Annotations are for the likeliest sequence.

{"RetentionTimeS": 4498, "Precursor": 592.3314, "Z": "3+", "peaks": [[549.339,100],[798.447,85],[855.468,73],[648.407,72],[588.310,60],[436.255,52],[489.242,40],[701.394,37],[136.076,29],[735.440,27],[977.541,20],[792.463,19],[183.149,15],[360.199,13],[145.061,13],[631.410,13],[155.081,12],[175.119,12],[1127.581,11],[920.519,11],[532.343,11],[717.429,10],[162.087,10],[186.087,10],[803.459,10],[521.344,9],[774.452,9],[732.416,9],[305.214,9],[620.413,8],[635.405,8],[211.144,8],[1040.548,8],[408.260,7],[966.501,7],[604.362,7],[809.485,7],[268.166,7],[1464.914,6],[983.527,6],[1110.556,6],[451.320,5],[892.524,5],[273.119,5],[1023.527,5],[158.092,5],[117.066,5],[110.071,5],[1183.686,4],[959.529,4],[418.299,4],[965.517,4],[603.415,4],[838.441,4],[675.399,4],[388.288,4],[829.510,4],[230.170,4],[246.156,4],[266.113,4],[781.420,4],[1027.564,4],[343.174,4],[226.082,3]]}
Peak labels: [(175.119, "y1+"), (246.156, "y2+"), (360.199, "y3+"), (489.242, "y4+"), (588.310, "y5+"), (701.394, "y6+"), (798.447, "y7+"), (855.468, "y8+"), (983.527, "y9+"), (1040.548, "y10+"), (1127.581, "y11+"), (436.255, "b1+"), (549.339, "b2+"), (648.407, "b3+"), (735.440, "b4+"), (792.463, "b5+"), (920.519, "b6+"), (977.541, "b7+"), (158.092, "y1-NH3+"), (343.174, "y3-NH3+"), (781.420, "y7-NH3+"), (838.441, "y8-NH3+"), (965.517, "y9-H2O+"), (966.501, "y9-NH3+"), (1023.527, "y10-NH3+"), (1110.556, "y11-NH3+"), (717.429, "b4-H2O+"), (774.452, "b5-H2O+"), (959.529, "b7-H2O+"), (408.260, "a1+"), (521.344, "a2+"), (620.413, "a3+"), (892.524, "a6+"), (117.066, "int SG-CO"), (145.061, "int SG"), (155.081, "int GP"), (183.149, "int PL-CO"), (186.087, "int GQ"), (211.144, "int PL"), (268.166, "int GPL"), (273.119, "int SGQ"), (305.214, "intact tag")]
Sequence: [+304.2071]-MLVSGQGPLVENAR - 0.99
Modified residues: a TMTpro tag on the N-terminus | Formula: C70[13C]7H132N20[15N]2O23S | Calculated mass: 1773.9732 Da | Explained intensity: 84% | Cleavages seen: 13 of 13 | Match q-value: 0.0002 | Protein: Haloacid dehalogenase like hydrolase domain containing 5 (Hdhd5, D3ZQB6) | Protein positions: 176-189 | Organism: Rattus norvegicus | Order taken from the database: none

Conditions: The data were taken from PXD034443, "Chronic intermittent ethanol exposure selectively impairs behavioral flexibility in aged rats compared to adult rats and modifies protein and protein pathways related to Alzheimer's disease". Sample source (organism): Rattus norvegicus. Sample conditions: material: hippocampus; time: young adult (8 weeks old at start); tmt mix: ethanol gavage and water gavage rats; fraction: 8. enzyme=trypsin. Instrument | Q Exactive HF.